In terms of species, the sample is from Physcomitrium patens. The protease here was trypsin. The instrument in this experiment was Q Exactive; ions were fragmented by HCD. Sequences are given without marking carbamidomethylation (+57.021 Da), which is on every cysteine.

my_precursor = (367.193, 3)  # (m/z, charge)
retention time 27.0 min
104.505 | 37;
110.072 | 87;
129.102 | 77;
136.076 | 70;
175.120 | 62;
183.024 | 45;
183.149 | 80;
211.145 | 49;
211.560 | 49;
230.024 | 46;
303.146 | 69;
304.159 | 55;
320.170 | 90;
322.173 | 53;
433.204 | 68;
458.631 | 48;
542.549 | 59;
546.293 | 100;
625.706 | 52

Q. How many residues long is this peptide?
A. Length: 8 residues.

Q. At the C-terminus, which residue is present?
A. R (arginine).

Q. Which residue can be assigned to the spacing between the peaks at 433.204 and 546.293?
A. Between the peaks lies a gap of 113.089, matching leucine or isoleucine (L/I), for which the residue mass is 113.084.

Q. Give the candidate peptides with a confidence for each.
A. YRHPLEER (confidence 0.99)

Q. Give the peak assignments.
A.
  546.29 y4
  320.17 b2
  110.07 imm. H
  183.15 internal PL-CO
  136.08 imm. Y
  303.15 b2-NH3
  433.20 y3
  175.12 y1
  304.16 y2
  322.17 y5++
  211.15 internal PL